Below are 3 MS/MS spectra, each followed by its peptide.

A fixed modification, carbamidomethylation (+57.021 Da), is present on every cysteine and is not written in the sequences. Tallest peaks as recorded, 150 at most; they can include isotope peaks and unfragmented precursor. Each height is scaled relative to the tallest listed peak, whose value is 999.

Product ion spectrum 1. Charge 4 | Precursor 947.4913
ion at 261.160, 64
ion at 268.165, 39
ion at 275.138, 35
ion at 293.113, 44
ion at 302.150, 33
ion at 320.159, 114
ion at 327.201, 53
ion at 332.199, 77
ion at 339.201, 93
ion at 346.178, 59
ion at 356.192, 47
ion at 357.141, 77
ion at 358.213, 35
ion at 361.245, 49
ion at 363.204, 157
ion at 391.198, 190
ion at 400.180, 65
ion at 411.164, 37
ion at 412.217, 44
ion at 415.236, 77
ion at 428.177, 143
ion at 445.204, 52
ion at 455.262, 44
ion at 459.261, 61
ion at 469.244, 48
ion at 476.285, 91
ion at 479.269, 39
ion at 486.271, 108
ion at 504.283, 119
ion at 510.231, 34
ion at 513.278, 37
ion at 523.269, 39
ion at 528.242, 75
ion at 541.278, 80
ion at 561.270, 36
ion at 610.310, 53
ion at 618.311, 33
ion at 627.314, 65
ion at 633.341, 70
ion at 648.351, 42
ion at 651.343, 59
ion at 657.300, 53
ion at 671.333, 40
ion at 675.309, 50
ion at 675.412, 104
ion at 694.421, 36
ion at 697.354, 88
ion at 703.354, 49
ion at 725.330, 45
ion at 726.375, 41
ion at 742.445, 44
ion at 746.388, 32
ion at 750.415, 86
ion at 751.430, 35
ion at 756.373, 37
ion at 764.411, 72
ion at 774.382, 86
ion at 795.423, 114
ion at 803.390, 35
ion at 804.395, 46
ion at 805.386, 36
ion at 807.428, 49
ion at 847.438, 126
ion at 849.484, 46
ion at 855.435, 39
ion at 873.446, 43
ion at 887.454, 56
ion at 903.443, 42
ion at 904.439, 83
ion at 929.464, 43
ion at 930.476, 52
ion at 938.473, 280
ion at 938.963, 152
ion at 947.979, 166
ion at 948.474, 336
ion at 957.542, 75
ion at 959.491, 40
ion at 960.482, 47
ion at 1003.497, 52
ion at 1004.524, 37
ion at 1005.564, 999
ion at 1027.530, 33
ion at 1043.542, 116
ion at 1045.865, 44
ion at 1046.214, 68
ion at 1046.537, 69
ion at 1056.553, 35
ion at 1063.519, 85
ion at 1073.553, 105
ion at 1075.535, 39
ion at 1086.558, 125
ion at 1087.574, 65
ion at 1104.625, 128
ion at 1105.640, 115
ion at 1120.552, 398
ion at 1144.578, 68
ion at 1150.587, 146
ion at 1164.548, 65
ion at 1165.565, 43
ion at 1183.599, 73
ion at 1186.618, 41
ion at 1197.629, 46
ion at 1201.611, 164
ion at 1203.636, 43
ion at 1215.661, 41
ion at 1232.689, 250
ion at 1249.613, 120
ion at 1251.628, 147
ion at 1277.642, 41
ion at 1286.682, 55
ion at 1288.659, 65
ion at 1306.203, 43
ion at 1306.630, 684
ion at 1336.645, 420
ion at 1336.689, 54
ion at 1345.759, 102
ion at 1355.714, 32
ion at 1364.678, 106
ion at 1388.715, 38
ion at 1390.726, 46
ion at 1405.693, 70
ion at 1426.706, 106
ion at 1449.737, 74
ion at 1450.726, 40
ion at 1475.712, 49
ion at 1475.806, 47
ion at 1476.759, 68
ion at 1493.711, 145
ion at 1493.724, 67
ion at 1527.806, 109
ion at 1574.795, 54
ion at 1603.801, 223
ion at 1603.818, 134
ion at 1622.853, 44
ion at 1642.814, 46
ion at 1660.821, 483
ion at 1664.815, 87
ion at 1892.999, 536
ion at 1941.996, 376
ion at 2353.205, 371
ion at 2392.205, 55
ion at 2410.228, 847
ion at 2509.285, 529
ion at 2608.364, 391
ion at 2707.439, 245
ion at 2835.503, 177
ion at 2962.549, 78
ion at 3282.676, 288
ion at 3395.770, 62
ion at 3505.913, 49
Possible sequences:
1. ATAFLFGDGAGAVVVGPGKEPAIGPTVWGSEGDKADTIK isolated at M+1, 99%
Chemical formula: C171H265N43O54 | Explained intensity: 43% | Residues whose order the peaks leave open: A1-F4, G7-A10, G11-A12, P17-P21, P25-T26, S30-D33, K34-D36, T37-K39
Peaks accounted for: y24 2410.228, y12 1306.630, y25 2509.285, y16 1660.821, y11 1120.552, y26 2608.364, b21 1941.996, y23 2353.205, y34 3282.676, y27 2707.439, y15 1603.801, b4 391.198, y29 2835.503, a4 363.204, b5 504.283, TAF internal 320.159, b5-H2O 486.271, y6 675.412, PAIG internal 339.201, a5 476.285, y10 1063.519, PTVWG internal 541.278, AFL internal 332.199, b6-H2O 633.341, y13 1405.693, FL internal 261.160, y35 3395.770, b6 651.343, y17^2 887.454, y24-H2O 2392.205, GAVV internal 327.201, y13^2 703.354, y3 361.245, y13^3 469.244, y16-H2O 1642.814, y33^3 1045.865, PGKE internal 412.217, b14 1277.642, IGP internal 268.165, AFLF internal 479.269, y10-H2O^2 523.269, b8-H2O 805.386, TAF-H2O internal 302.150

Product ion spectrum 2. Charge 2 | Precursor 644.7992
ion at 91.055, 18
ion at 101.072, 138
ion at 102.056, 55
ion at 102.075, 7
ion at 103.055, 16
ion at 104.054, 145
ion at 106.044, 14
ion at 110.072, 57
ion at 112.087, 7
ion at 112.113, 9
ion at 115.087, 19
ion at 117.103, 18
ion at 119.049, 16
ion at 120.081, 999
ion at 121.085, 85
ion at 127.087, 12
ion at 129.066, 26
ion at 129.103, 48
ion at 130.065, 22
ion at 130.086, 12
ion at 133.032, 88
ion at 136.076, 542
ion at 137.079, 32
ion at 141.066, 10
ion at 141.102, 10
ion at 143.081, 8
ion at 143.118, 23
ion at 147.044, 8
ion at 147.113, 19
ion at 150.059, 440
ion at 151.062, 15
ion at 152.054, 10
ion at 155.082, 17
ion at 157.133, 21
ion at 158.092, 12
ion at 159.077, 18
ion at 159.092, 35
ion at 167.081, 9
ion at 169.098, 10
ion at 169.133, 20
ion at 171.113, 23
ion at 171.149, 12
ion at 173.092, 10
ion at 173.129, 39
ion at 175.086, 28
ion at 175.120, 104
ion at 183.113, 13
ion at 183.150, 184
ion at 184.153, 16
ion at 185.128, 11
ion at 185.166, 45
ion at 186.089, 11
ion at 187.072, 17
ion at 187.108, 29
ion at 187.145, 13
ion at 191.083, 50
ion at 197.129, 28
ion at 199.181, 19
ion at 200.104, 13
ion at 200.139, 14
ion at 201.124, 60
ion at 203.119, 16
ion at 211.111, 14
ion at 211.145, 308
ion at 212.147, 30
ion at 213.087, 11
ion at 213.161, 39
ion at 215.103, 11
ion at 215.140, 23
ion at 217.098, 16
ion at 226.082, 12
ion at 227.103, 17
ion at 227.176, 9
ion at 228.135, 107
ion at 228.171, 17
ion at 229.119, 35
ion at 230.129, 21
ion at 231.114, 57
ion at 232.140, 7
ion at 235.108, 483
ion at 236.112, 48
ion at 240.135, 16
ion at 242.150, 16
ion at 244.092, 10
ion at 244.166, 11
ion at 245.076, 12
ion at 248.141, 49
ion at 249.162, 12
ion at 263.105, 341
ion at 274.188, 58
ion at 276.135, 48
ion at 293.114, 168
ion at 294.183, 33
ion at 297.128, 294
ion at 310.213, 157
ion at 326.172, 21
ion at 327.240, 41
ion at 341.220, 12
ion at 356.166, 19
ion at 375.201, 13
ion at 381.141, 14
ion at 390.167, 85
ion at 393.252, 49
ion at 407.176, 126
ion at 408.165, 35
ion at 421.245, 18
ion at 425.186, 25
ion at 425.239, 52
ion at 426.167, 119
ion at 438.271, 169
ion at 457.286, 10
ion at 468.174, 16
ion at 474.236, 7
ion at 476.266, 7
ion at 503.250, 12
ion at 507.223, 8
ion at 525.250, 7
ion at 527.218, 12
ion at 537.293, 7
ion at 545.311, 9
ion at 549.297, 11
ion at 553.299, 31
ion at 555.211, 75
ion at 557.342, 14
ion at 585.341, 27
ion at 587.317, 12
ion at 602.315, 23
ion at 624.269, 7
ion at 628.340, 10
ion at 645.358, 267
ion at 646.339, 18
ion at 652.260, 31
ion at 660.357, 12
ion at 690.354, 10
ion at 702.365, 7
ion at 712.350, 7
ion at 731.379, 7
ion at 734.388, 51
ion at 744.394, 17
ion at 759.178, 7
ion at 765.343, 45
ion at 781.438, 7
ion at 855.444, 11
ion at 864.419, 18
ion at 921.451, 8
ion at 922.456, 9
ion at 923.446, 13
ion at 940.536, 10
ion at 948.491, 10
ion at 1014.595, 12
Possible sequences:
1. DFYEPLVQFM, 99%
Chemical formula: C62H85N11O17S | Precursor error: -0.6 ppm | Explained intensity: 71% | Residues whose order the peaks leave open: D1-F2
Peaks accounted for: F immonium 120.081, Y immonium 136.076, a2 235.108, y1 150.059, b2 263.105, PL internal 211.145, y2 297.128, PL-CO internal 183.150, PLVQ internal 438.271, YE internal 293.114, PLV internal 310.213, M immonium 104.054, Q immonium 101.072, y3-H2O 407.176, b3 426.167, VQ internal 228.135, YEP internal 390.167, F immonium iso1 121.085, b4 555.211, E immonium 102.056, y6 734.388, QF-CO internal 248.141, QF internal 276.135, a2 iso1 236.112, b6 765.343, LV-CO internal 185.166, LV internal 213.161, y3-NH3 408.165, Y immonium iso1 137.079, b5 652.260, PL internal iso1 212.147, PLVQF internal 585.341, y3 425.186, b7 864.419, EP internal 227.103, PL-CO internal iso1 184.153, y1 iso1 151.062, VQ-CO internal 200.139, VQF internal 375.201, YEPL internal 503.250, LVQ internal 341.220, a4 527.218, y4-NH3 507.223, a5 624.269, Q immonium iso1 102.075

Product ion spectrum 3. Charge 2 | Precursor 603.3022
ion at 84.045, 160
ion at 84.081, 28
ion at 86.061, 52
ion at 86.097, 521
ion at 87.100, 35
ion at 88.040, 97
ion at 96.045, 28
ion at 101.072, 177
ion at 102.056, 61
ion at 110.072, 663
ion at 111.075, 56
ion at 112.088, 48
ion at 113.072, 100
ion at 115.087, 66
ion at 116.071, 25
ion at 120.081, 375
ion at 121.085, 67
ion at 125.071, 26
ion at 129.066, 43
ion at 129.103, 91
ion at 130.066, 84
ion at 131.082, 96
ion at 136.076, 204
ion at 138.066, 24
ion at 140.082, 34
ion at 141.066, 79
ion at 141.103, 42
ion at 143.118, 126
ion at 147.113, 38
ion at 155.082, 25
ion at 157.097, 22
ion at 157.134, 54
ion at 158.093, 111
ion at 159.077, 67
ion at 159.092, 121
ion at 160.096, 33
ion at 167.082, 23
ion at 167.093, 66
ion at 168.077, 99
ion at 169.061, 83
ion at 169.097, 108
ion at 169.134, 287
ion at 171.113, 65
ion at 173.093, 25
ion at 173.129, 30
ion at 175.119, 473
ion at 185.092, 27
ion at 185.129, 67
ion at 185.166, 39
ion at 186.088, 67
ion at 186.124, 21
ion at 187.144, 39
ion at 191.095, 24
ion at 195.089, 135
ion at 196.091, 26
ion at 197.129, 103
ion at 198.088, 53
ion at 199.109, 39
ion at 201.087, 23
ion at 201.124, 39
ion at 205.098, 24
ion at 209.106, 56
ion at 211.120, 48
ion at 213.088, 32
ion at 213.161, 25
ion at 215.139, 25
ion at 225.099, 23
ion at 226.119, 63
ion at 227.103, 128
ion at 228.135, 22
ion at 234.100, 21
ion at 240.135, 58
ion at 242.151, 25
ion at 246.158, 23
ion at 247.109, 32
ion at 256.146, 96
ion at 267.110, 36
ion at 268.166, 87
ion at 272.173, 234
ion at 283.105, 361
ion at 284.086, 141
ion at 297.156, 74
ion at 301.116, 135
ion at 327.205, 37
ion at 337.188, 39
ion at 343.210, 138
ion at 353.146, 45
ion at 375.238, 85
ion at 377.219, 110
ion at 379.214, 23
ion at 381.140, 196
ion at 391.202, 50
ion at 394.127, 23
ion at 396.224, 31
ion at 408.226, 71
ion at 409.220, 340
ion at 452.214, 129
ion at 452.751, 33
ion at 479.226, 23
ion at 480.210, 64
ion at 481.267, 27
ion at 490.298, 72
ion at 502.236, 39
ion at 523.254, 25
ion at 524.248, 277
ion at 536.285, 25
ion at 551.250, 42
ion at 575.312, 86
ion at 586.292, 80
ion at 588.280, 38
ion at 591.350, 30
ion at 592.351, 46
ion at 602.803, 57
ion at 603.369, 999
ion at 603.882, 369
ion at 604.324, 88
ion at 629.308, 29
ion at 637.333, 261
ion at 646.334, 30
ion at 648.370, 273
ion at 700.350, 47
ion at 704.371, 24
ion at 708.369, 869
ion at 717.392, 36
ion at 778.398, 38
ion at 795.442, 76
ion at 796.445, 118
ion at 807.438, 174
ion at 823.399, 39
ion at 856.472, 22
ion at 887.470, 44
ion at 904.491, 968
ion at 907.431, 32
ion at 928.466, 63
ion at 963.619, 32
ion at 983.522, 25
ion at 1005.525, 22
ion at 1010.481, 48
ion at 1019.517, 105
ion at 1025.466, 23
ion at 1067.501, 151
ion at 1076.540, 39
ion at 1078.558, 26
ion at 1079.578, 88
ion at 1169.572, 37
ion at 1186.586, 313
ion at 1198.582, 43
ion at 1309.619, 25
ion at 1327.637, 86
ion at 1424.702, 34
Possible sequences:
1. QGDPVAIDSFR isolated at M+1, 99%
Chemical formula: C52H81N15O18 | Explained intensity: 47% | Residues whose order the peaks leave open: S9-F10
Peaks accounted for: y8 904.491, y6 708.369, L/I immonium 86.097, y1 175.119, F immonium 120.081, b3-H2O 283.105, y3 409.220, PV-CO internal 169.134, y4 524.248, y5 637.333, b4-NH3 381.140, a1 101.072, y7 807.438, Q-NH3 immonium 84.045, b3-NH3 284.086, b3 301.116, VA-CO internal 143.118, a2 158.093, y9 1019.517, PV internal 197.129, b2-H2O 168.077, D immonium 88.040, PVA internal 268.166, b2-NH3 169.061, AI internal 185.129, b2 186.088, F immonium iso1 121.085, VA internal 171.113, b5-NH3 480.210, precursor^2 602.803, AI-CO internal 157.134, R-NH3 immonium 112.088, y8-NH3 887.470, b6-NH3 551.250, y10 1076.540, L/I immonium iso1 87.100, y8^2 452.751, DP internal 213.088, DP-CO internal 185.092, b5-H2O 479.226

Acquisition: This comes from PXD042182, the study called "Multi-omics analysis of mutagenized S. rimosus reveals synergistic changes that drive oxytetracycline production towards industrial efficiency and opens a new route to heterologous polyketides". The analysed material came from Streptomyces rimosus subsp. rimosus. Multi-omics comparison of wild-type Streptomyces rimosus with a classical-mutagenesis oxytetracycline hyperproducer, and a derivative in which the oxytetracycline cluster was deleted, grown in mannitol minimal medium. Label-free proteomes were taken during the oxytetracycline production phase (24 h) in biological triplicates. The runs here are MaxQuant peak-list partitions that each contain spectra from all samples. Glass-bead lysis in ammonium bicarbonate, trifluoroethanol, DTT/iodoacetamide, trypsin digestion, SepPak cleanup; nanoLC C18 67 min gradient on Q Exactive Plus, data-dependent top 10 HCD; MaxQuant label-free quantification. For digestion, trypsin was used. Where isotope peaks gave a fragment's charge, it was converted to its singly charged m/z.